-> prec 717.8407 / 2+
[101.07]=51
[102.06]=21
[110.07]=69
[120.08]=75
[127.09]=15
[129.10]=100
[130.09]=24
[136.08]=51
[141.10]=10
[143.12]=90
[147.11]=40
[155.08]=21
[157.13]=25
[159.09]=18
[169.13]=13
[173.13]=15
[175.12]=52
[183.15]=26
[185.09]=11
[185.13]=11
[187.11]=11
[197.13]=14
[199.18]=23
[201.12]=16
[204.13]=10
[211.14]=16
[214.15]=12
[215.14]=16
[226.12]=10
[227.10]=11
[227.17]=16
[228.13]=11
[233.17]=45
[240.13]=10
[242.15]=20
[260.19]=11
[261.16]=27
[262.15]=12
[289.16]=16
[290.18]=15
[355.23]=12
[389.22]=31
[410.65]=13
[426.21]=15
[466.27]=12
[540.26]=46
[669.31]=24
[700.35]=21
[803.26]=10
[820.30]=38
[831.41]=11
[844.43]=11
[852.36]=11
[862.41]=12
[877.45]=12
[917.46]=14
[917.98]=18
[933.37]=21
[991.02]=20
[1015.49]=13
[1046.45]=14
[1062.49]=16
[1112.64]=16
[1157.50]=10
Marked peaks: 101.07 Q immonium; 102.06 E immonium; 110.07 H immonium; 120.08 F immonium; 175.12 y1; 233.17 a2; 261.16 b2; 289.16 y2; 355.23 internal LQL; 389.22 b3; 410.65 y6^2; 426.21 y3; 540.26 y4; 669.31 y5; 803.26 y6-NH3; 820.30 y6; 933.37 y7; 1046.45 y8; 1157.50 y9-NH3
Best match: FLQLLC(+47.98)ENHNR
Confidence: fairly confident, 90%
Matched intensity: 40%
Backbone bonds with an ion: 9 of 10

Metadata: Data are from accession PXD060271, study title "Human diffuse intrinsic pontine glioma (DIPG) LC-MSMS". Taxonomy: Homo sapiens. Enzyme: trypsin. Data were collected with HCD fragmentation on Q Exactive HF.